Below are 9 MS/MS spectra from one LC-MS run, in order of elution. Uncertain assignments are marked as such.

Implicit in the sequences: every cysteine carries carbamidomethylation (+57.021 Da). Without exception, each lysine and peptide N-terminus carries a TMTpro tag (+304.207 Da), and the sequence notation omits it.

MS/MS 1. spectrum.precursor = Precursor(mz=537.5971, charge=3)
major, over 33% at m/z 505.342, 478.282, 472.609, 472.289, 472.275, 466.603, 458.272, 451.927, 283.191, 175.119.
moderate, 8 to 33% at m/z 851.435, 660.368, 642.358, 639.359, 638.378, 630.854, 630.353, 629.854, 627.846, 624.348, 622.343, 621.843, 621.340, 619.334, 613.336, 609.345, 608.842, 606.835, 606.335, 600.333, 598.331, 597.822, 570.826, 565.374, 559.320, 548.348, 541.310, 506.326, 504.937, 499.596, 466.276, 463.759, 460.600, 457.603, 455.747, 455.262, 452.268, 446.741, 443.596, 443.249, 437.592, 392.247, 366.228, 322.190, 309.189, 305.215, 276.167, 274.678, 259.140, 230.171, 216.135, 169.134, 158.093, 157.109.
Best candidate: SRS(+79.97)RT(+79.97)SPVTR - 0.60; SRS(+79.97)RTS(+79.97)PVTR - 0.35
Same sequence; the site is what is uncertain.
Precursor neutral mass: 1609.769 Da
Fragment annotation for the leading candidate:
  157.109 y1-H2O
  158.093 y1-NH3
  175.119 y1
  259.140 y2-NH3
  274.678 b2++
  276.167 y2
  305.215 intact tag
  309.189 b3-H3PO4++
  392.247 b1
  455.262 y4-NH3
  472.289 y4
  504.937 prec-H3PO4+++
  541.310 y5-H2O
  548.348 b2
  559.320 y5
  642.358 y6-H3PO4

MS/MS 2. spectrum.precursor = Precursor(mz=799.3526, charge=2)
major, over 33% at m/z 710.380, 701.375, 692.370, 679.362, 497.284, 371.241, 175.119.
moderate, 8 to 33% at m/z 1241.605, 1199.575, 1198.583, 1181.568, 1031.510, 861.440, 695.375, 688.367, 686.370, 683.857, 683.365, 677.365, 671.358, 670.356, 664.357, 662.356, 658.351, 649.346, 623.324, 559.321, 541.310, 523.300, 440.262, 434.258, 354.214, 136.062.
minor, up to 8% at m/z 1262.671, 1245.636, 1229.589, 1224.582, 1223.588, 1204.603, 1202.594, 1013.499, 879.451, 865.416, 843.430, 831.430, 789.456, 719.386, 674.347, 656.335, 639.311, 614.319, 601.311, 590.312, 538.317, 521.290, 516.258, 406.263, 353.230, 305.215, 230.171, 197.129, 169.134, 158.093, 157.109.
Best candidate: ESS(+79.97)RDTS(+79.97)PVR - 0.90; ES(+79.97)SRDTS(+79.97)PVR - 0.05
Same sequence; the site is what is uncertain.
Modified residues: phosphorylation on S3 and phosphorylation on S7
Elemental formula: C52[13C]7H103N17[15N]2O28P2
Bond coverage: 4 of 9
Precursor neutral mass: 1596.691 Da
Fragment annotation for the leading candidate:
  157.109 y1-H2O
  158.093 y1-NH3
  175.119 y1
  305.215 intact tag
  353.230 y3-H2O
  354.214 y3-NH3
  371.241 y3
  406.263 a1
  434.258 b1
  440.262 y4-H3PO4
  521.290 b2
  541.310 y5-H3PO4
  590.312 b3-H3PO4
  656.335 y6-H3PO4
  861.440 b5-H3PO4

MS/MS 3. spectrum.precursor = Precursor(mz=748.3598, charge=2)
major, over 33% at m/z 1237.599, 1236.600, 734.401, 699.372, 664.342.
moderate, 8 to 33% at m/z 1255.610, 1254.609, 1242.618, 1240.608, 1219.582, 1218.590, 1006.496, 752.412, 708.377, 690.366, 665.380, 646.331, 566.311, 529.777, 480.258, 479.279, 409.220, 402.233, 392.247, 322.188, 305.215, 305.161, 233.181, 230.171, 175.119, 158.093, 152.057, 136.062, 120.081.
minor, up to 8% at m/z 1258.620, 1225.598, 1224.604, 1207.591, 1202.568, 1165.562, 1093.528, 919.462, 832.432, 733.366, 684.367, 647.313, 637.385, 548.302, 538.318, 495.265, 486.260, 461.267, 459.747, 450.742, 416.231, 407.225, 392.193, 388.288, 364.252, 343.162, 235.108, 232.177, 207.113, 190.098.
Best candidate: SSSVS(+79.97)PSASFR - 0.99
Modified residues: phosphorylation on S5
Elemental formula: C54[13C]7H100N15[15N]2O24P
Bond coverage: 9 of 10
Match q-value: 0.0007
Precursor neutral mass: 1494.705 Da
Fragment annotation:
  120.081 imm. F
  158.093 y1-NH3
  175.119 y1
  207.113 int SF-CO
  235.108 int SF
  305.161 y2-NH3
  305.215 intact tag
  322.188 y2
  343.162 int PSAS
  364.252 a1
  392.193 y3-NH3
  392.247 b1
  409.220 y3
  461.267 b2-H2O
  479.279 b2
  480.258 y4
  538.318 a3
  548.302 b3-H2O
  566.311 b3
  637.385 a4
  646.331 y6-H2O
  647.313 y6-NH3
  664.342 y6
  665.380 b4
  699.372 prec-H3PO4++
  733.366 y7-H3PO4
  734.401 b5-H3PO4
  832.432 y8-H3PO4
  919.462 y9-H3PO4
  1006.496 y10-H3PO4

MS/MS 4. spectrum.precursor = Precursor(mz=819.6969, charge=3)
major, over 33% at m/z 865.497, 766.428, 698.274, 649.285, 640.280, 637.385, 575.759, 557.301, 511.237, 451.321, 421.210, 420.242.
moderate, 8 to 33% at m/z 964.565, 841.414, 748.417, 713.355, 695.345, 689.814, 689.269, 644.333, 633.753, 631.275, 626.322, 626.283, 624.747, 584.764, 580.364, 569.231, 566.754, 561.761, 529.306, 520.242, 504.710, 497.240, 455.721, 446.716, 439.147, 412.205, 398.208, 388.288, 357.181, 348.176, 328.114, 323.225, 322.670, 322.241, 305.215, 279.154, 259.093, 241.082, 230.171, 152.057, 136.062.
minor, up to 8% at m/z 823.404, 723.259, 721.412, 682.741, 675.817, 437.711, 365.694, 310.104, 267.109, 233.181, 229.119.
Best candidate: DHSS(+79.97)QS(+79.97)EEEVVEGEK - 0.99
Modified residues: phosphorylation on S4 and phosphorylation on S6
Elemental formula: C83[13C]14H157N21[15N]4O44P2
Bond coverage: 10 of 14
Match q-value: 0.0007
Precursor neutral mass: 2456.069 Da
Fragment annotation:
  229.119 int EV
  241.082 int EE-H2O
  259.093 int EE
  279.154 b2++
  305.215 intact tag
  322.670 b3++
  357.181 b4-H3PO4++
  420.242 b1
  421.210 b5-H3PO4++
  451.321 y1
  504.710 b6-H3PO4++
  529.306 a2
  557.301 b2
  569.231 b7-H3PO4++
  580.364 y2
  626.322 b3-H2O
  633.753 b8-H3PO4++
  637.385 y3
  644.333 b3
  682.741 b8++
  698.274 b9-H3PO4++
  713.355 b4-H3PO4
  748.417 y4-H2O
  766.428 y4
  841.414 b5-H3PO4
  865.497 y5
  964.565 y6

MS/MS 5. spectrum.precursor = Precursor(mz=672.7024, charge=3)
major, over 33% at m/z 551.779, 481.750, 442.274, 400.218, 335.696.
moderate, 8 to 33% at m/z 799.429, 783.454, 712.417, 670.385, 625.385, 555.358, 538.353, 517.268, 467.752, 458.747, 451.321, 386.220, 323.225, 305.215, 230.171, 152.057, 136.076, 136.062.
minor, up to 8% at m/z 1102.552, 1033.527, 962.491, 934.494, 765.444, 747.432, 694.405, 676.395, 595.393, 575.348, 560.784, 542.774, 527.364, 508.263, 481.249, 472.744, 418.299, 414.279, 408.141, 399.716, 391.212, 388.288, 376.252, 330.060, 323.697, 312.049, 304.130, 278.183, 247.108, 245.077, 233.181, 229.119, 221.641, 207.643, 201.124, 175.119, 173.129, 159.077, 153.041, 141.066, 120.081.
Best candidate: HLDEYASIASSSK - 0.99
Modified residues: only the fixed ones
Elemental formula: C76[13C]14H144N18[15N]4O29
Bond coverage: 12 of 12
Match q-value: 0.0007
Precursor neutral mass: 2015.085 Da
Fragment annotation:
  136.076 imm. Y
  141.066 int AS-H2O
  159.077 int AS
  173.129 int SI-CO
  201.124 int SI
  221.641 b1++
  229.119 int LD
  245.077 int DE
  278.183 b2++
  305.215 intact tag
  335.696 b3++
  391.212 b4-H2O++
  400.218 b4++
  408.141 int DEY
  414.279 a1
  442.274 b1
  451.321 y1
  472.744 b5-H2O++
  481.750 b5++
  508.263 b6-H2O++
  517.268 b6++
  527.364 a2
  538.353 y2
  551.779 b7-H2O++
  555.358 b2
  560.784 b7++
  625.385 y3
  670.385 b3
  694.405 y4-H2O
  712.417 y4
  765.444 y5-H2O
  783.454 y5
  799.429 b4
  934.494 a5
  962.491 b5
  1033.527 b6
  1102.552 b7-H2O

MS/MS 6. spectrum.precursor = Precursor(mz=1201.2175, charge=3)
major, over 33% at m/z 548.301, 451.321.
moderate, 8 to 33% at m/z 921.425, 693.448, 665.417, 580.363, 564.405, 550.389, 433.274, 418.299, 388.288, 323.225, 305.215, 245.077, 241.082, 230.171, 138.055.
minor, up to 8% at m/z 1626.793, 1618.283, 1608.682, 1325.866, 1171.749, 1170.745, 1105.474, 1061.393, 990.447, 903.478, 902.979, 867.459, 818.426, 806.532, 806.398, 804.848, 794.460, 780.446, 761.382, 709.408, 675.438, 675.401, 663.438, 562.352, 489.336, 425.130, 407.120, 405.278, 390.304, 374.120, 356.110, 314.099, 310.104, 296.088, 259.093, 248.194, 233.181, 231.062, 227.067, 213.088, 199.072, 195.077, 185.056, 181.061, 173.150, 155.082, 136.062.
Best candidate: QNGSNDSDRY(+79.97)S(+79.97)DNDEDSKIELK - 0.65; QNGSNDS(+79.97)DRYS(+79.97)DNDEDSKIELK - 0.05
Same sequence; the site is what is uncertain.
Precursor neutral mass: 3600.631 Da
Fragment annotation for the leading candidate:
  305.215 intact tag
  405.278 a1
  433.274 b1
  451.321 y1
  564.405 y2
  663.438 y6++
  675.438 y3-H2O
  693.448 y3
  806.532 y4
  990.447 b7-NH3
  1105.474 b8-NH3
  1325.866 y6

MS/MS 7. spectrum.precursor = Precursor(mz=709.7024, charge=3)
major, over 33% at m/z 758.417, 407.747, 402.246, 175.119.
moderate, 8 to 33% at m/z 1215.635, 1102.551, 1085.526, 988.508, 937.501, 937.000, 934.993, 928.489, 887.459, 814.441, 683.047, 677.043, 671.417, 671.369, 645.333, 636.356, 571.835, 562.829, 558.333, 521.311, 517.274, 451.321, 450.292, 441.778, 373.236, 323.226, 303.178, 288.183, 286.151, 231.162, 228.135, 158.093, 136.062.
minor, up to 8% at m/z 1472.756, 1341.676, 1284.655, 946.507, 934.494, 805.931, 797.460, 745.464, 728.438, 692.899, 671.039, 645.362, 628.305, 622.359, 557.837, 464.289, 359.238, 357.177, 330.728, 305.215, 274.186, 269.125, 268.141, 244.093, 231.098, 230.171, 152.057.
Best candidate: RNLGS(+79.97)INTELQDVQR - 0.99
Modified residues: phosphorylation on S5
Elemental formula: C79[13C]7H149N26[15N]2O32P
Bond coverage: 13 of 14
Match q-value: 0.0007
Precursor neutral mass: 2126.085 Da
Fragment annotation:
  158.093 y1-NH3
  175.119 y1
  228.135 int NL
  231.098 int TE
  231.162 b1++
  244.093 int QD
  286.151 y2-NH3
  288.183 b2++
  303.178 y2
  305.215 intact tag
  357.177 int LQD
  373.236 b4++
  402.246 y3
  407.747 b5-H3PO4++
  464.289 b6-H3PO4++
  517.274 y4
  521.311 b7-H3PO4++
  558.333 b2-NH3
  571.835 b8-H3PO4++
  628.305 y5-NH3
  636.356 b9-H3PO4++
  645.333 y5
  671.417 b3-NH3
  677.043 prec-H3PO4+++
  692.899 b10-H3PO4++
  728.438 b4-NH3
  745.464 b4
  758.417 y6
  814.441 b12-H3PO4++
  887.459 y7
  988.508 y8
  1085.526 y9-NH3
  1102.551 y9
  1215.635 y10
  1284.655 y11-H3PO4
  1341.676 y12-H3PO4

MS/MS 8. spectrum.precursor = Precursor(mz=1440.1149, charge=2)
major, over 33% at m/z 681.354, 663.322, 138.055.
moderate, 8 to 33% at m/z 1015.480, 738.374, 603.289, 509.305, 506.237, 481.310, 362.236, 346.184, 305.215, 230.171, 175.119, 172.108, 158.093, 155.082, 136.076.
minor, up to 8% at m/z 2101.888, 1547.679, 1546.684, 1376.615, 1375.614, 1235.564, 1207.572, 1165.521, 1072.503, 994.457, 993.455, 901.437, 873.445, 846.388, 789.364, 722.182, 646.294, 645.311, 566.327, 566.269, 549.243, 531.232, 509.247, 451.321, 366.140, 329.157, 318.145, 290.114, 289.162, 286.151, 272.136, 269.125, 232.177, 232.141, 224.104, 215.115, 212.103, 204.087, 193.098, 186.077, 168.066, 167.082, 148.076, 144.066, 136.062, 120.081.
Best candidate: GFGDGYNGYGGGPGGGNFGGS(+79.97)PGYGGGR - 0.99
Modified residues: phosphorylation on S21
Elemental formula: C116[13C]7H169N34[15N]2O43P
Bond coverage: 16 of 27
Precursor neutral mass: 2878.215 Da
Fragment annotation:
  120.081 imm. F
  136.076 imm. Y
  155.082 int GP
  158.093 y1-NH3
  175.119 y1
  212.103 int GGP
  215.115 y2-NH3
  232.141 y2
  269.125 int GGGP
  272.136 y3-NH3
  289.162 y3
  305.215 intact tag
  318.145 int PGY
  329.157 y4-NH3
  346.184 y4
  362.236 b1
  481.310 a2
  509.247 y5
  509.305 b2
  549.243 y6-NH3
  566.269 y6
  566.327 b3
  646.294 y7-NH3
  663.322 y7
  681.354 b4
  738.374 b5
  789.364 y9-H3PO4
  846.388 y10-H3PO4
  873.445 a6
  901.437 b6
  993.455 y11-H3PO4
  1015.480 b7
  1072.503 b8
  1207.572 a9
  1235.564 b9
  1375.614 y16-H3PO4
  1376.615 y16-H3PO4 isotope
  1546.684 y19-H3PO4
  1547.679 y19-H3PO4 isotope

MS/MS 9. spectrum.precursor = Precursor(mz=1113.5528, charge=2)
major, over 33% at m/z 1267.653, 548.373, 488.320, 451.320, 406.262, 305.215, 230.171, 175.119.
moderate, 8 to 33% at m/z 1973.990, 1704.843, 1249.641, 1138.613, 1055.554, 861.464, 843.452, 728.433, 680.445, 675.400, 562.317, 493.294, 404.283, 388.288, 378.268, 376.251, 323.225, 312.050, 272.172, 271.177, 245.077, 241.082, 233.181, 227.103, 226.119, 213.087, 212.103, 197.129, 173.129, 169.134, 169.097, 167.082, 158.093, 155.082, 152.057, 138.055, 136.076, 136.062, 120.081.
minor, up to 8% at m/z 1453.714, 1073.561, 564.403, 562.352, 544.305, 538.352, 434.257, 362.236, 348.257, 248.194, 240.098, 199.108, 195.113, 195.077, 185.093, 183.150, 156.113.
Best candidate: TSS(+79.97)IADEGTYTLDSILR - 0.95
Modified residues: phosphorylation on S3
Elemental formula: C86[13C]7H154N21[15N]2O37P
Bond coverage: 7 of 16
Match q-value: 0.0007
Precursor neutral mass: 2225.091 Da
Fragment annotation:
  136.076 imm. Y
  158.093 y1-NH3
  175.119 y1
  271.177 y2-NH3
  305.215 intact tag
  378.268 a1
  406.262 b1
  488.320 y4
  493.294 b2
  562.317 b3-H3PO4
  675.400 b4-H3PO4
  861.464 b6-H3PO4
  1138.613 y10
  1249.641 y11-H2O
  1267.653 y11
  1453.714 y13

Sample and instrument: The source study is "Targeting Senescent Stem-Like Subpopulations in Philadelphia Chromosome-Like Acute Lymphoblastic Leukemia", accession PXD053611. Sampled organism(s): Mus musculus. Conditions of this sample: run type: fraction series; material: leukemia cells from xenograft; health: CRLF2-rearranged Ph-like B-cell acute lymphoblastic leukemia; treatment: ruxolitinib in vivo; extract: TiO2 phosphopeptide enrichment; mixed channels: ruxolitinib 0, 3, 7, 28, 56 days in two xenograft models; fraction: 3. Protease for the digest: trypsin. Tandem mass spectra were obtained on Q Exactive HF by means of HCD fragmentation.